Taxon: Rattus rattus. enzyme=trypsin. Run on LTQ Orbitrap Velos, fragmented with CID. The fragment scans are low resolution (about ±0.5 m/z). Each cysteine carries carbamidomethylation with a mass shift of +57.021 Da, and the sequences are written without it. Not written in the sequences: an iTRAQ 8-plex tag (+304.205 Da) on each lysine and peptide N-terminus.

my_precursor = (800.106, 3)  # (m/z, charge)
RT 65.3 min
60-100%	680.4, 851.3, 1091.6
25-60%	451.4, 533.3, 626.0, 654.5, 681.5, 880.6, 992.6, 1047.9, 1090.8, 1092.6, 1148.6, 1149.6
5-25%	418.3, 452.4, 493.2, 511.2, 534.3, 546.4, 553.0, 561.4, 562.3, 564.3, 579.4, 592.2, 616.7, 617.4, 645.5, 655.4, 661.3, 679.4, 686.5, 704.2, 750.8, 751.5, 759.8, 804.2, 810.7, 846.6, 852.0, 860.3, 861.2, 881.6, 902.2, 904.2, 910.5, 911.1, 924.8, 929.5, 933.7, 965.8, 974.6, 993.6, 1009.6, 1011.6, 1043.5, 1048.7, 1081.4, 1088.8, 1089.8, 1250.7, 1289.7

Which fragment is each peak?
b1 at 418.3 | y1 at 451.4 | y1 13C at 452.4 | b2 at 533.3 | b2 13C at 534.3 | y2-H2O at 561.4 | y2-NH3 at 562.3 | y2 at 579.4 | y9²⁺ at 626.0 | y10-H2O²⁺ at 645.5 | y10²⁺ at 654.5 | y3 at 680.4 | y3 13C at 681.5 | b11-H2O²⁺ at 686.5 | y11²⁺ at 704.2 | b12²⁺ at 759.8 | b13²⁺ at 810.7 | b14²⁺ at 860.3 | y5 at 880.6 | y5 13C at 881.6 | b15²⁺ at 910.5 | y15²⁺ at 933.7 | b6-H2O or b16²⁺ at 974.6 | b6 at 992.6 | b6 13C at 993.6 | y6 at 1009.6 | b7 at 1091.6 | b7 13C at 1092.6 | b8 at 1148.6 | b8 13C at 1149.6 | y9 at 1250.7 | y10-H2O at 1289.7

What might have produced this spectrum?
LDPFSQVGPGSETVTQK
Confidence: near certain

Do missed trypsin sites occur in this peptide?
There are none.

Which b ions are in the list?
b1, b2, b6, b7, b8, b12, b13, b14 and b15.

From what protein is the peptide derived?
Zinc finger protein 638 (Zfp638, A0ABK0LYF2, Rattus norvegicus), residues 1896 to 1912; it is shared, with other genes numbering 1.

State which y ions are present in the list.
y1, y2, y3, y5, y6, y9, y10, y11 and y15.